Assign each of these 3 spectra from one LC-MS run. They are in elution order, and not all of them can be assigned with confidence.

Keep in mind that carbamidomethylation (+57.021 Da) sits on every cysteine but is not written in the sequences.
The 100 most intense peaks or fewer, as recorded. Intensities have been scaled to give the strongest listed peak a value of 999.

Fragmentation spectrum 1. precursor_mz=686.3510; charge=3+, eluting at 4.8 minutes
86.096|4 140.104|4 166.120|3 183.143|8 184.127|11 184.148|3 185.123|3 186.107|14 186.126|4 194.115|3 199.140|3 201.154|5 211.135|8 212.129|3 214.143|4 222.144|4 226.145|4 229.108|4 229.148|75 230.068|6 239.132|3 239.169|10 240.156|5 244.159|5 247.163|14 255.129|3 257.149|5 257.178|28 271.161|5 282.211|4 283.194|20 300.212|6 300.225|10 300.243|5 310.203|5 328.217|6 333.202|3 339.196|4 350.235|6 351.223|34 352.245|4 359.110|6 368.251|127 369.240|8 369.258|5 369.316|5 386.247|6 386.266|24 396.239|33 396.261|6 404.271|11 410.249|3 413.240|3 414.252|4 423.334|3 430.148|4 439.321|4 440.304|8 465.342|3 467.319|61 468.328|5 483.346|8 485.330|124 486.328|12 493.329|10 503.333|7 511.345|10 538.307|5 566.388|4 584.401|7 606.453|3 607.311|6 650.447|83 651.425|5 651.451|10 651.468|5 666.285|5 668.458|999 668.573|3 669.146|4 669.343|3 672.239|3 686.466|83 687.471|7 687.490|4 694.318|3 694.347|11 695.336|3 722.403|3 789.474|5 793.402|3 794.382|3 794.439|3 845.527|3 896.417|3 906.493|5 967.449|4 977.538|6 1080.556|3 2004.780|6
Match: DNEAPIQAGALALVSFSEPK, 0.60
Fragment matches: 86.096 is imm. L/I, 244.159 is y2, 359.110 is b3, 430.148 is b4, 607.311 is y5, 694.347 is y6, 793.402 is y7, 896.417 is b9, 906.493 is y8, 967.449 is b10, 977.538 is y9, 1080.556 is b11

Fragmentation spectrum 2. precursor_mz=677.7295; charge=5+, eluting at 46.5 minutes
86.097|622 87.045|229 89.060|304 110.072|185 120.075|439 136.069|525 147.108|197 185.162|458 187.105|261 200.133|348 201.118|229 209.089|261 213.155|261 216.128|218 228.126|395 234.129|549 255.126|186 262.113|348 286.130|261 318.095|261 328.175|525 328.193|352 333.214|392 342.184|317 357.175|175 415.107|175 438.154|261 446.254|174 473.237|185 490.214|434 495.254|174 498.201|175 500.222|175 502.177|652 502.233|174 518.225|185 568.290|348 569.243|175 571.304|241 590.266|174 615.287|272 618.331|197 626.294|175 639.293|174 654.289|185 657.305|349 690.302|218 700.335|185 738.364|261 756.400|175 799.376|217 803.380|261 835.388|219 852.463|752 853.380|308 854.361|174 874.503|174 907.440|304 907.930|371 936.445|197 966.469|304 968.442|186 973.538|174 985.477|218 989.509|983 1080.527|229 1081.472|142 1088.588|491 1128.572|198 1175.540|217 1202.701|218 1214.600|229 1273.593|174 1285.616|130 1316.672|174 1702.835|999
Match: VIDMSSGYLNLNFVEPSSEDIVHSFGVDVSK, 0.90
Fragment matches: 86.097 is imm. L/I, 110.072 is imm. H, 147.108 is y1, 185.162 is a2, 213.155 is b2, 216.128 is y2-H2O, 328.193 is b3, 333.214 is y3, 342.184 is internal NLN, 473.237 is internal FVEP, 568.290 is y16 3+, 615.287 is b6-H2O, 690.302 is b7, 803.380 is y15 2+, 835.388 is b8-H2O, 853.380 is b8, 907.440 is y17-H2O 2+, 907.930 is y17-NH3 2+, 966.469 is b9, 1080.527 is b10, 1175.540 is b11-H2O, 1285.616 is y12-NH3, 1702.835 is y16

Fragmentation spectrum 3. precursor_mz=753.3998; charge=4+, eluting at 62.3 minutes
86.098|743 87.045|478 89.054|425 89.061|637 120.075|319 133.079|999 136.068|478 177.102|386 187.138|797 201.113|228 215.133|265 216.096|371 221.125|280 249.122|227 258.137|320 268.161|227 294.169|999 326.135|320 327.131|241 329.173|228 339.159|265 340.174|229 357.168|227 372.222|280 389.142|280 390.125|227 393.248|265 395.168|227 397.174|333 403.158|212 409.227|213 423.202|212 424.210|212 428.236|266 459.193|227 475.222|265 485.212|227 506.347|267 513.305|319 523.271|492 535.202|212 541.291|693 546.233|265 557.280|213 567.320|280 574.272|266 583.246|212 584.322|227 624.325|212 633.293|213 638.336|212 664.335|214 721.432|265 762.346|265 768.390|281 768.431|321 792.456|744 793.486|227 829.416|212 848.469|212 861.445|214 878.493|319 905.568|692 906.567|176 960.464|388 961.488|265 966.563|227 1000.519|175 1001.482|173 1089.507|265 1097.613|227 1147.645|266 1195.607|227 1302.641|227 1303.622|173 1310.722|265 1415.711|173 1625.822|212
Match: TLPSVTGVLNQYNEIAYNQLATNIVFK, 0.90
Fragment matches: 86.098 is imm. L/I, 187.138 is a2, 215.133 is b2, 393.248 is y3, 506.347 is y4, 638.336 is b7-H2O, 721.432 is y6, 792.456 is y7, 905.568 is y8, 906.567 is y8 iso1, 1147.645 is y10, 1310.722 is y11

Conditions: The sample: organism: Helicobacter pylori. Proteins were cut into peptides with trypsin.